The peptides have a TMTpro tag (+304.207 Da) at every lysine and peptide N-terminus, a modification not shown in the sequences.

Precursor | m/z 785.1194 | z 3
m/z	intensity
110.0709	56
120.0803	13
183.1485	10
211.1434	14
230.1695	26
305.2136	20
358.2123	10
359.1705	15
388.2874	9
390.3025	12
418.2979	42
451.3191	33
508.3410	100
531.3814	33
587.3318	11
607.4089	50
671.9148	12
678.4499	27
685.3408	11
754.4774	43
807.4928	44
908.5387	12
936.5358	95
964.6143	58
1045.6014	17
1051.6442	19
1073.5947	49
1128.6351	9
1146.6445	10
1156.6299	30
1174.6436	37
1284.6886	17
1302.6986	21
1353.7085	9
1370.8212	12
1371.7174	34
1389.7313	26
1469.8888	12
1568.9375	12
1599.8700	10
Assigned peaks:
451.32 → y1
508.34 → y2
607.41 → y3
754.48 → y4
964.61 → y6
1051.64 → y7
418.30 → b1
531.38 → b2
678.45 → b3
807.49 → b4
936.54 → b5
1073.59 → b6
1174.64 → b7
1302.70 → b8
1389.73 → b9
1599.87 → b11
1156.63 → b7-H2O
1284.69 → b8-H2O
1371.72 → b9-H2O
390.30 → a1
908.54 → a5
1045.60 → a6
1146.64 → a7
183.15 → int. PI-CO
211.14 → int. PI
358.21 → int. PIF
110.07 → imm H
120.08 → imm F
305.21 → cleaved tag
Hits: {"IIFEEHTQSPIFVGK": 0.50, "IIFEEHTQSPLFVGK": 0.50}
I/L variants: identical fragment masses.

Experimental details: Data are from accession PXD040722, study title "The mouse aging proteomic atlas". Biological source: Mus musculus. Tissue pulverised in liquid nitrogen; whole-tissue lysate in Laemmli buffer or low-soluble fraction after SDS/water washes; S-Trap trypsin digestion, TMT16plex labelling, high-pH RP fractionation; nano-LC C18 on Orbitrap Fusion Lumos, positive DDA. Sample conditions: strain: C57BL/6J; genotype: wild type; mixed in run: ages 6, 15, 24 and 30 months. Enzyme used for proteolysis: trypsin. Analysis was carried out on Orbitrap Fusion Lumos.